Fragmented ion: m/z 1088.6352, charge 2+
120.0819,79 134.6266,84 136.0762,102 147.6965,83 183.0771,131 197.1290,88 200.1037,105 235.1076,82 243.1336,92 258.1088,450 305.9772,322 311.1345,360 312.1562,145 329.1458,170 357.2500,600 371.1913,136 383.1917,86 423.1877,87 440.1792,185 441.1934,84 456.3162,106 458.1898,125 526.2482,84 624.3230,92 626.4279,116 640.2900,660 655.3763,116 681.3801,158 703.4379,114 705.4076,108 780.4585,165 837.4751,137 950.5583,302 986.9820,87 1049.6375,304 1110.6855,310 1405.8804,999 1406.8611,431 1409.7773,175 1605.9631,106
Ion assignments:
y3: 357.2500
y4: 456.3162
y6: 626.4279
y11: 1110.6855
y14: 1405.8804
y14++: 703.4379
y16: 1605.9631
b3: 329.1458
b4: 458.1898
b2-H2O: 183.0771
b3-H2O: 311.1345
b4-H2O: 440.1792
b6-H2O: 640.2900
internal PV: 197.1290
internal AQ: 200.1037
internal EL: 243.1336
internal QE: 258.1088
internal QEL: 371.1913
Best hit: EAQELSLPVVGSQLVGLVPLK - 0.90
Precursor mass error: +2.0 ppm
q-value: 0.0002
Protein's organism: Homo sapiens
Precursor neutral mass: 2175.256 Da

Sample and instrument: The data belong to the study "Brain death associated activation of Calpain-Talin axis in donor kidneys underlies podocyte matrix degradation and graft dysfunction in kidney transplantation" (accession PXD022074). Sample organism: Homo sapiens. Sample conditions: run type: fraction series; material: kidney cortex biopsy, pooled; fraction: gel slice 13. Peptides were generated by digestion with trypsin. The instrument used was Q Exactive HF.